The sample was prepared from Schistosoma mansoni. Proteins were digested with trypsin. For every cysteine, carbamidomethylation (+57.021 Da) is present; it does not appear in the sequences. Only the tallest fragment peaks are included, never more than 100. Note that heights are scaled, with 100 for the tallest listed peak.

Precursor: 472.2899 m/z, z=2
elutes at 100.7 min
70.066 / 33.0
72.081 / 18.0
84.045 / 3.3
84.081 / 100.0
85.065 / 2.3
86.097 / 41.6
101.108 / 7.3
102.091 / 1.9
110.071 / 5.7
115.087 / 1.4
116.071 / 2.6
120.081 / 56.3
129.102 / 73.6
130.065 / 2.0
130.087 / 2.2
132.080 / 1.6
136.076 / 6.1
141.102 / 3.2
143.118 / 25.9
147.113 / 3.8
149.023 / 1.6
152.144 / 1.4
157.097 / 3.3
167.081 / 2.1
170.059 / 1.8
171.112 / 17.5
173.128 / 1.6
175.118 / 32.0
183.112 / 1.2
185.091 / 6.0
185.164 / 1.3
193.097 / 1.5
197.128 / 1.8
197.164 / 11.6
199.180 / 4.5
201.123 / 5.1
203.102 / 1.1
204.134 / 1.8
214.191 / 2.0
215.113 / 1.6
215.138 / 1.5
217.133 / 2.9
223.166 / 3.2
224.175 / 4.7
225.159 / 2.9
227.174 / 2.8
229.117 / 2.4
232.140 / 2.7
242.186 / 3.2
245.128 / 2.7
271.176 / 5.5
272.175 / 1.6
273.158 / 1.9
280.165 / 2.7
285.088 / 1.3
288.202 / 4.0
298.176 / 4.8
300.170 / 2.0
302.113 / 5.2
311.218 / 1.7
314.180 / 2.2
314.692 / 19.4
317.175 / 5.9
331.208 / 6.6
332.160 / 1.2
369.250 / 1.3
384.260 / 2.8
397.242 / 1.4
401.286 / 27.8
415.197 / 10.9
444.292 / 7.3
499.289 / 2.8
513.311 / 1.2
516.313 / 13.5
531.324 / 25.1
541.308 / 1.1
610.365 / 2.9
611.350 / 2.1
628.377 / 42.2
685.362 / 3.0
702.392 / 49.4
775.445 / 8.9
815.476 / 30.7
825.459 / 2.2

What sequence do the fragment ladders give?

Precursor m/z 472.2899 at 2+ works out to 942.565 Da neutral mass.

y fragments, read from the C-terminus, starting with one water and one proton (19.018):
y1 175.118: +156.100 = R
y2 288.202: +113.084 = L/I
y3 401.286: +113.084 = L/I
y4 516.313: +115.027 = D
y5 702.392: +186.079 = W
y6 815.476: +113.084 = L/I
End of the y ladder to MH+: 128.10 = K

Sequence matched: KLWDLLR (theoretical mass 942.565 Da). The mass differences alone cannot distinguish L from I.

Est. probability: 0.99
Peak assignments: 84.081 [imm(K-NH3)], 86.097 [imm(L/I)], 101.108 [a1], 175.118 [y1], 214.191 [a2], 224.175 [b2-H2O], 225.159 [b2-NH3], 242.186 [b2], 271.176 [y2-NH3], 288.202 [y2], 384.260 [y3-NH3], 401.286 [y3], 415.197 [internal LWD], 499.289 [y4-NH3], 516.313 [y4], 685.362 [y5-NH3], 702.392 [y5], 815.476 [y6]